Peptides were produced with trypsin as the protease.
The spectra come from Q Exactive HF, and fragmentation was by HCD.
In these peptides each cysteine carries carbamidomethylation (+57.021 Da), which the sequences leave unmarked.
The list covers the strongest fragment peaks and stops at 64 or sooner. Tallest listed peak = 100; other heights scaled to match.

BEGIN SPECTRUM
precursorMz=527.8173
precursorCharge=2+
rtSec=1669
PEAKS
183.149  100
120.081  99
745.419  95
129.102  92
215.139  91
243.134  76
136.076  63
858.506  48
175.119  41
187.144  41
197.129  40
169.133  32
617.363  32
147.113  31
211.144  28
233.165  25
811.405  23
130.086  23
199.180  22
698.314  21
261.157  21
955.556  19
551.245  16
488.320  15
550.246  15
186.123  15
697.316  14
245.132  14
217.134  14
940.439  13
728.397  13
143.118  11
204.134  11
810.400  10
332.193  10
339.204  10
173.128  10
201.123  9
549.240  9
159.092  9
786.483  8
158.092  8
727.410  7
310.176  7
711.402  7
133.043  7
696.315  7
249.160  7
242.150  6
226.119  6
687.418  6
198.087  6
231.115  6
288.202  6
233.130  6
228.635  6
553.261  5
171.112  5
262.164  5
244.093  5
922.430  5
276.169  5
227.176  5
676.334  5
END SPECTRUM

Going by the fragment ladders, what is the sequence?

With m/z 527.8173 and charge 2+, the precursor has a neutral mass of 1053.620 Da.

Beginning at water plus a proton (19.018), read the y ions from the C-terminus:
y1 175.119: +156.101 = R
y2 288.202: +113.083 = L/I
y4 488.320: +200.118 = a gap that could be L/I + S, or T + V
y5 617.363: +129.043 = E
y6 745.419: +128.056 = Q
y7 858.506: +113.087 = L/I
y8 955.556: +97.050 = P
Remaining mass between the last y ion and MH+: 99.07 = V

Putting the steps together: VPLQE{200.118}LR. This is not a full sequence. L = Leu or Ile.

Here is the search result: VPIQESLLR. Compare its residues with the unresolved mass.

The gap of 200.118 is SL, calculated 200.116.
Whole peptide: calculated 1053.618 Da, measured 1053.620.

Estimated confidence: 0.99
Assignments: [(745.42, "y6"), (858.51, "y7"), (175.12, "y1"), (197.13, "b2"), (169.13, "a2"), (617.36, "y5"), (955.56, "y8"), (488.32, "y4"), (728.40, "y6-NH3"), (339.20, "PIQ internal"), (158.09, "y1-NH3"), (727.41, "y6-H2O"), (288.20, "y2")]